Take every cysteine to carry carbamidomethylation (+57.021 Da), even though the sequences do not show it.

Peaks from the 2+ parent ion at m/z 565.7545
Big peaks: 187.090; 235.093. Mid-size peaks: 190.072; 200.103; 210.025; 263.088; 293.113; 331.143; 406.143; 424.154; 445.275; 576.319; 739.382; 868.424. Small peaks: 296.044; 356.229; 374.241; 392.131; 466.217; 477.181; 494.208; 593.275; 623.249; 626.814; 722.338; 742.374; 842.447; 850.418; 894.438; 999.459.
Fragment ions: 235.093 -> a2+ | 868.424 -> y7+ | 739.382 -> y6+ | 263.088 -> b2+ | 445.275 -> y4+ | 576.319 -> y5+ | 406.143 -> internal MEY-H2O | 331.143 -> internal MAQ | 424.154 -> internal MEY | 293.113 -> internal EY | 200.103 -> internal AQ | 356.229 -> y3-H2O+ | 999.459 -> y8+ | 374.241 -> y3+ | 392.131 -> b3+ | 850.418 -> y7-H2O+ | 494.208 -> internal YMAQ
Proposed sequence: MMEYMAQVK (99%)
Monoisotopic mass: 1129.4970 Da
Cleavages seen: 6 of 8
Source protein: Apolipoprotein A-I (APOA1, B5XBH3)
Species: Salmo salar
Precursor neutral mass: 1129.494 Da
Peptide ends: one end was not made by the enzyme

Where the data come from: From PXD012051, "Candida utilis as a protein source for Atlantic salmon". The sample originates from Salmo salar. Experimental condition: material: blood plasma. Digest: trypsin. Spectra were acquired on Q Exactive.